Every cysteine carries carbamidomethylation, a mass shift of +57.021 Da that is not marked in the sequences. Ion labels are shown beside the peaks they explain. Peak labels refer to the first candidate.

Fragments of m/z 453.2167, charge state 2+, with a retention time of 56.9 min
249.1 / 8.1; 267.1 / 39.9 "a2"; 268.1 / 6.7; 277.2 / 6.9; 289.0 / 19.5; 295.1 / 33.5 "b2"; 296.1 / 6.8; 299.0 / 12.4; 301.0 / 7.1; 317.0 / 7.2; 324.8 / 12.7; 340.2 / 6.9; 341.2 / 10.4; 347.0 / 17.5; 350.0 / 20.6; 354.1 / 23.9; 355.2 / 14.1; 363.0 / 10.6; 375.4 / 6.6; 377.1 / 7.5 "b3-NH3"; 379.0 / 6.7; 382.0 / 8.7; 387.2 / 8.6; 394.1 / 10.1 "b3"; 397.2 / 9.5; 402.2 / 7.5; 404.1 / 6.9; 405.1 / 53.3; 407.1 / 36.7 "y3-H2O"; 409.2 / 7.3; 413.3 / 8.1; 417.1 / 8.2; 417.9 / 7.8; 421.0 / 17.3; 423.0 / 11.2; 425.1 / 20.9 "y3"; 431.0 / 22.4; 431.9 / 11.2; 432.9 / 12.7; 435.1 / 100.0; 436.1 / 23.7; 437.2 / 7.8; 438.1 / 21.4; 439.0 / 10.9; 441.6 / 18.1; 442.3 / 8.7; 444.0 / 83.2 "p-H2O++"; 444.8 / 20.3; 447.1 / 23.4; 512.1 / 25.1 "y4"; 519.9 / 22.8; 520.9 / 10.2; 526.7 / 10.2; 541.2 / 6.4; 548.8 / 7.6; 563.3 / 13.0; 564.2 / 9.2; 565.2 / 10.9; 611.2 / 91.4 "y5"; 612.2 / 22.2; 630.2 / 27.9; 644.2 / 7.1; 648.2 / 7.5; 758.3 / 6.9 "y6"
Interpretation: FFVSMM[Oxidation]K
P(correct): 75%
Alternative assignments: FFVSM[Oxidation]MK (confidence 25%)
Positional isomers that this scan does not fully resolve.
From protein: Formate dehydrogenase-O major subunit (fdoG, P32176); Position in protein: 504-510; Precursor neutral mass: 904.419 Da

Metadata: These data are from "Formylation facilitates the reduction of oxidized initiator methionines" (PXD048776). The specimen is from Escherichia coli. Protease used: trypsin. Dissociation method: CID. Fragment m/z values are accurate only to about 0.5.